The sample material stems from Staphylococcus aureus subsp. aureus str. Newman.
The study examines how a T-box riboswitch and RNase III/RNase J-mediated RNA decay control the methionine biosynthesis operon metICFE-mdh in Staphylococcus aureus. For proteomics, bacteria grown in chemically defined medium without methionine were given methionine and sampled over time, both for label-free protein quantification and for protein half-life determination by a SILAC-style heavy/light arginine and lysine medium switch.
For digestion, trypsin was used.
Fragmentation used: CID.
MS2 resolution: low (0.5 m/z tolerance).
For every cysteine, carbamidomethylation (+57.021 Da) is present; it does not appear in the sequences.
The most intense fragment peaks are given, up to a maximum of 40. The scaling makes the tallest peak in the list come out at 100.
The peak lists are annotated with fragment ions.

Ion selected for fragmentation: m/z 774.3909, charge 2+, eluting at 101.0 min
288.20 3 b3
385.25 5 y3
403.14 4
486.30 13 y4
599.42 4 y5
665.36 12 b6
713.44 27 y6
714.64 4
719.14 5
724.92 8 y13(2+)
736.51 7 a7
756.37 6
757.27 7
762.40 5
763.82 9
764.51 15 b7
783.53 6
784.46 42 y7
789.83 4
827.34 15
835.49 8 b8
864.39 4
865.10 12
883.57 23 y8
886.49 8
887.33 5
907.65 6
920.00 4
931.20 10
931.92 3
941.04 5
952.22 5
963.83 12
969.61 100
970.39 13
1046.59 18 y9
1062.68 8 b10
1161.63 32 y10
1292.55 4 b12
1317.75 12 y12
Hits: {"VMGVDYVANITEAR[+10.0083]": "99%"}
Theoretical neutral mass: 1546.7689 Da; Backbone bonds with an ion: 12 of 13; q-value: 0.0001; Taxon: Staphylococcus aureus; Precursor neutral mass: 1546.767 Da; Order not fixed by the main ion series: A13-R14